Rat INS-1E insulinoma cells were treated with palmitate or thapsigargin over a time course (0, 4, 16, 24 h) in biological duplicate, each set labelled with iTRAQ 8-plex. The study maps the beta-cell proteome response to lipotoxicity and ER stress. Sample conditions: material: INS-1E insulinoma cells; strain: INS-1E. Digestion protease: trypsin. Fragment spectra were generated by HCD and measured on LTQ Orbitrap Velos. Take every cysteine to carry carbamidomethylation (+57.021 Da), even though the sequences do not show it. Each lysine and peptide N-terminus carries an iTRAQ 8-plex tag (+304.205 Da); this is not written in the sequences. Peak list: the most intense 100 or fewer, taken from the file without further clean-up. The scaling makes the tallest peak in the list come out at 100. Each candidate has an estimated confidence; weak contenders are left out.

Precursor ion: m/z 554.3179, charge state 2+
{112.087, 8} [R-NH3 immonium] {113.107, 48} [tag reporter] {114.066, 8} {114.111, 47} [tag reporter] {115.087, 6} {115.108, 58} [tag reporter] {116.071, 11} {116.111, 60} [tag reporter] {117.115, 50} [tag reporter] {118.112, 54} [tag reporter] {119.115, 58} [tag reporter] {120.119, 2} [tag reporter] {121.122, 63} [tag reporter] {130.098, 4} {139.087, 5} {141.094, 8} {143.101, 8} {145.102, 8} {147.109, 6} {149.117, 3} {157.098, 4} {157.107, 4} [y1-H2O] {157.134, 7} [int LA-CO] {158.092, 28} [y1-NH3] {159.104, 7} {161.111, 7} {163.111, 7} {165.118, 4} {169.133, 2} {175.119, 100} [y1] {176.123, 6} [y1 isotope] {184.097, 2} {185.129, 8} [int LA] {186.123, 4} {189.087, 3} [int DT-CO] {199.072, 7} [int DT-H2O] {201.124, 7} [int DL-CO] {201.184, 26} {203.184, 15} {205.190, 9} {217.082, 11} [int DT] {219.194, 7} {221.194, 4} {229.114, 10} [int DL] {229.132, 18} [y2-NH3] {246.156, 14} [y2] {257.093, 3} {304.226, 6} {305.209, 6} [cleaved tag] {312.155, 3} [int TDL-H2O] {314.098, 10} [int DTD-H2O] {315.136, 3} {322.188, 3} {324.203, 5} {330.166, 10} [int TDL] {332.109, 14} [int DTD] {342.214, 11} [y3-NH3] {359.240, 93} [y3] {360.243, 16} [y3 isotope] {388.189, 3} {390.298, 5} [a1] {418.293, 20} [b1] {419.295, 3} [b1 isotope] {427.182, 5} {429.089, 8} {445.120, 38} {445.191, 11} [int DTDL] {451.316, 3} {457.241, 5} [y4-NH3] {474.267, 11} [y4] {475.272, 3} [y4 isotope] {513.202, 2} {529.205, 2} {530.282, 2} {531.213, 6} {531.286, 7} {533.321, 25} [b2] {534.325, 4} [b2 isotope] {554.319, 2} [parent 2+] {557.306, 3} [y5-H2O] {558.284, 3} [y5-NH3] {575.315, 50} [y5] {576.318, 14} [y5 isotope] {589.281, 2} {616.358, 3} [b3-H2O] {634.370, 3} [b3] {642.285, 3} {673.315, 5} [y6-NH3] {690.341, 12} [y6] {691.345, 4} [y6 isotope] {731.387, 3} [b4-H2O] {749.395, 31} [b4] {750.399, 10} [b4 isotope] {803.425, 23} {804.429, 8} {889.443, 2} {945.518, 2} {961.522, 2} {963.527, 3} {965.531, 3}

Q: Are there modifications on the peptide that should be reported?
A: No reportable modification.

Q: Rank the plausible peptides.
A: LDTDLAR (99%)

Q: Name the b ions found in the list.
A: b1, b2, b3 and b4.